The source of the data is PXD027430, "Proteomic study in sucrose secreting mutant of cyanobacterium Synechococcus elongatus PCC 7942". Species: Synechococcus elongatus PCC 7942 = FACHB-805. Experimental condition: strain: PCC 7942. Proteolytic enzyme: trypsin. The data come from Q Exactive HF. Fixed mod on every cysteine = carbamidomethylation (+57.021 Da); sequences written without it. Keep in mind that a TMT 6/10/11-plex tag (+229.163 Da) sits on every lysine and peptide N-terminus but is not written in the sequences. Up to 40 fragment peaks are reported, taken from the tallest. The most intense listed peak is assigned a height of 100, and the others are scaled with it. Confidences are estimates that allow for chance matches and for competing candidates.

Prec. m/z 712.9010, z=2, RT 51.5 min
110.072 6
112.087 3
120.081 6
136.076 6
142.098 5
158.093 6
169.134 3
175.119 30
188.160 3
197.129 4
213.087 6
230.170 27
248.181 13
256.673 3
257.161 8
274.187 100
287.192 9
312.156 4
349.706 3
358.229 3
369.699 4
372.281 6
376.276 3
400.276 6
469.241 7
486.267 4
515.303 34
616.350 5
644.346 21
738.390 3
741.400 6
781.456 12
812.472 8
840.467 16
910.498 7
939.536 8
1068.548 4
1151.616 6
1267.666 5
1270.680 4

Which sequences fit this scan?
- GIDEPVVPDVR: 99%

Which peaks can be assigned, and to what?
274.187 y2, 515.303 b3, 175.119 y1, 230.170 intact tag, 644.346 b4, 840.467 b6, 781.456 y7, 287.192 b1, 812.472 a6, 939.536 b7, 257.161 y2-17, 910.498 y8, 469.241 y4-17, 1151.616 b9, 741.400 b5, 213.087 PD internal, 372.281 a2, 158.093 y1-17, 400.276 b2, 616.350 a4, 486.267 y4, 197.129 PV internal, 312.156 VPD internal, 169.134 PV-28 internal, 112.087 imm R-17

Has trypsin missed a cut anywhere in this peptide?
No.